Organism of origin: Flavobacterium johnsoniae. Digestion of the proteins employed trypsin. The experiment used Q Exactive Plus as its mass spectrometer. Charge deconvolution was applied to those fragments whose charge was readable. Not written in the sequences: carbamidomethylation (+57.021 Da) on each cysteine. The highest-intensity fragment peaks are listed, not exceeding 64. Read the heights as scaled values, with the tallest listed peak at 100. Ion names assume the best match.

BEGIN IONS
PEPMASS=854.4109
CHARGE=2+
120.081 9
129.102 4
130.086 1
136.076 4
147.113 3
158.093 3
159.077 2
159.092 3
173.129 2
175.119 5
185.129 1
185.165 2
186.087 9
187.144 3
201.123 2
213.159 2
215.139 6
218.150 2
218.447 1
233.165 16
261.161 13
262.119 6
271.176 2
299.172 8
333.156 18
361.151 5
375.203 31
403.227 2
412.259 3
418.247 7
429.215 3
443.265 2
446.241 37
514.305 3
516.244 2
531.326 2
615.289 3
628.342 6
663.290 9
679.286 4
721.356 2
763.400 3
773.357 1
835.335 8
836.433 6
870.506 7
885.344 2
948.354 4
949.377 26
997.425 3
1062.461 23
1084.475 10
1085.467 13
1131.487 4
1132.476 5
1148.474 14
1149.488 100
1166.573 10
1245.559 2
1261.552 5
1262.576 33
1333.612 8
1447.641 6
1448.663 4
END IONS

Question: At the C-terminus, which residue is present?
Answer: That is arginine (R).

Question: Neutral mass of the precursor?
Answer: The calculation (m/z − 1.00728) × 2 returns 1706.807 Da.

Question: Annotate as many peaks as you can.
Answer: 175.119 is y1 +R, 663.290 is y5, 835.335 is y7 +GD, 949.377 is y8 +N, 1062.461 is y9 +L, 1149.488 is y10 +S, 1262.576 is y11 +I, 1333.612 is y12 +A, 1447.641 is y13 +N, 261.161 is b2 +IF, 375.203 is b3 +N, 446.241 is b4 +A, 158.093 is y1-NH3, 1131.487 is y10-H2O, 1132.476 is y10-NH3, 1245.559 is y11-NH3, 429.215 is b4-NH3, 628.342 is b6-H2O, 233.165 is a2, 418.247 is a4, 173.129 is int IS-CO, 185.129 is int AI, 186.087 is int NA, 201.123 is int IS, 262.119 is int FN, 299.172 is int NAI, 333.156 is int FNA, 120.081 is immonium F

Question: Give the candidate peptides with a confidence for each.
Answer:
1) IFNAISLNGDNMNER, probability 99%